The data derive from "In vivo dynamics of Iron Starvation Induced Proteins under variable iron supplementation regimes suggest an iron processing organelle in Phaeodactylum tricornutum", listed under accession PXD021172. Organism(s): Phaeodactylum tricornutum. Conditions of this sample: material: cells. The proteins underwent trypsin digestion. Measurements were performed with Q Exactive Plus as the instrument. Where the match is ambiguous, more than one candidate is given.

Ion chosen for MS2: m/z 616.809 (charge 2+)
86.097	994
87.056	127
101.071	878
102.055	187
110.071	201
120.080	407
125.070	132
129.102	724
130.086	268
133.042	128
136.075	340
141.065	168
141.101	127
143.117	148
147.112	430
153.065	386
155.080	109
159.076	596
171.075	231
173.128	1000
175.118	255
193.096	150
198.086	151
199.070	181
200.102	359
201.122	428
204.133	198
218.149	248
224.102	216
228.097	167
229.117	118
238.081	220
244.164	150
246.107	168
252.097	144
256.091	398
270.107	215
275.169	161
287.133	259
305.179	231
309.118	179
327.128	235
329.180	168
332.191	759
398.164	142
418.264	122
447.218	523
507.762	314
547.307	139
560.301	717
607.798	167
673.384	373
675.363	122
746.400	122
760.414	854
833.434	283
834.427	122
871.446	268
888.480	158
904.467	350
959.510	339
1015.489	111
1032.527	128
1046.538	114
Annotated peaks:
147.11: y1
218.15: y2
275.17: y3
332.19: y4
447.22: y5
560.30: y6
673.38: y7
760.41: y8
888.48: y9
959.51: y10
1046.54: y11
129.10: y1-H2O
130.09: y1-NH3
201.12: y2-NH3
871.45: y9-NH3
256.09: b2-H2O
327.13: b3-H2O
159.08: a1
246.11: a2
607.80: p-H2O(2+)
200.10: AQ internal
229.12: ID internal
287.13: SAQ internal
329.18: QSI internal
86.10: immonium L/I
101.07: immonium Q
102.06: immonium E
Matches:
1. [+57.0215]-ESAQSIIDGGAK, probability 50%
2. E[+57.0215]SAQSIIDGGAK, probability 40%
Protein's organism: Phaeodactylum tricornutum
Neutral mass: 1231.603 Da